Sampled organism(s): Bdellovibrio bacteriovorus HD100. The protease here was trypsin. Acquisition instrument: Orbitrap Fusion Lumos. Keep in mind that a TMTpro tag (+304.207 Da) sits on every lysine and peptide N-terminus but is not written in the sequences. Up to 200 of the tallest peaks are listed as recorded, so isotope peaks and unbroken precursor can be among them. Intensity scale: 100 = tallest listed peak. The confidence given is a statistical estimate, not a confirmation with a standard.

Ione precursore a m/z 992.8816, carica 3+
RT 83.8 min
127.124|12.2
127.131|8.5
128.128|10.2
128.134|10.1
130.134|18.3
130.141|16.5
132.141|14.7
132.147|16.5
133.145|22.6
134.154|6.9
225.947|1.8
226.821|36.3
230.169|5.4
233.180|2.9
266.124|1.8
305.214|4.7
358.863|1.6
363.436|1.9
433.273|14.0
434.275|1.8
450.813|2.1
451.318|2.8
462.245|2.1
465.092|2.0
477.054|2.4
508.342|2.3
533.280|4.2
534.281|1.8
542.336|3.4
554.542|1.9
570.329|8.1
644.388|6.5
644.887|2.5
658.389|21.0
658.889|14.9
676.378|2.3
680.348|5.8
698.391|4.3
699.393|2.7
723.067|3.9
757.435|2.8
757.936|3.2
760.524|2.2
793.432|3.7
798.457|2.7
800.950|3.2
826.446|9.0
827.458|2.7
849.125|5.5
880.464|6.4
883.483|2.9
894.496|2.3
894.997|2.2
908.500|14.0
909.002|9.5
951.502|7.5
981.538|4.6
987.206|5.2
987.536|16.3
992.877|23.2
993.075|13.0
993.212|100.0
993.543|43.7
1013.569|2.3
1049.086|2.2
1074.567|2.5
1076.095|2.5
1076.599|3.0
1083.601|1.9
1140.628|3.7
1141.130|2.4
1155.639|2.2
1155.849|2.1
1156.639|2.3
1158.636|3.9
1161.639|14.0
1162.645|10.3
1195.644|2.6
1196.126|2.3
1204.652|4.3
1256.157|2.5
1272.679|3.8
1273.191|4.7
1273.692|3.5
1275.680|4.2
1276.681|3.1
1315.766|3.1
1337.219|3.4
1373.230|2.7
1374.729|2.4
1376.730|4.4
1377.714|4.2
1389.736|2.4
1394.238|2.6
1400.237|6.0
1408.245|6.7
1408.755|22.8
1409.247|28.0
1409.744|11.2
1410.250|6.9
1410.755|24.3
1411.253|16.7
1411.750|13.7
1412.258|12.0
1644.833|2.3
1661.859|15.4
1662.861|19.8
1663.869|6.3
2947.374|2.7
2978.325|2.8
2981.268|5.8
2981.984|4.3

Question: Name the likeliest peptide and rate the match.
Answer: QHQQGKPTSTNPIASIFAWTR
ID confidence: 99%

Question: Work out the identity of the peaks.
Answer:
m/z 127.124: reporter ion
m/z 127.131: reporter ion
m/z 128.128: reporter ion
m/z 128.134: reporter ion
m/z 130.134: reporter ion
m/z 130.141: reporter ion
m/z 132.141: reporter ion
m/z 132.147: reporter ion
m/z 133.145: reporter ion
m/z 134.154: reporter ion
m/z 266.124: internal HQ
m/z 305.214: tag ion
m/z 433.273: b1
m/z 434.275: b1 iso1
m/z 462.245: y3
m/z 533.280: y4
m/z 534.281: y4 iso1
m/z 542.336: a2
m/z 570.329: b2
m/z 658.389: b6++
m/z 658.889: b6++ iso1
m/z 680.348: y5
m/z 698.391: b3
m/z 699.393: b3 iso1
m/z 757.435: b8++
m/z 757.936: b8++ iso1
m/z 793.432: y6
m/z 798.457: a4
m/z 800.950: b9++
m/z 826.446: b4
m/z 880.464: y7
m/z 908.500: b11++
m/z 909.002: b11++ iso1
m/z 951.502: y8
m/z 987.206: precursor-NH3+++
m/z 987.536: precursor-NH3+++ iso1
m/z 992.877: precursor+++
m/z 1013.569: b13++
m/z 1049.086: b14++
m/z 1076.095: y17++
m/z 1076.599: y17++ iso1
m/z 1083.601: b15-H2O++
m/z 1140.628: b16-NH3++
m/z 1141.130: b16-NH3++ iso1
m/z 1161.639: y10
m/z 1162.645: y10 iso1
m/z 1195.644: y19-NH3++
m/z 1272.679: y20++
m/z 1273.191: y20++ iso1
m/z 1273.692: y20++ iso2
m/z 1275.680: y11
m/z 1276.681: y11 iso1
m/z 1315.766: b6
m/z 1376.730: y12
m/z 1644.833: y15-NH3
m/z 1661.859: y15
m/z 1662.861: y15 iso1
m/z 1663.869: y15 iso2

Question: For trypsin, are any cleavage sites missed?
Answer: There are none.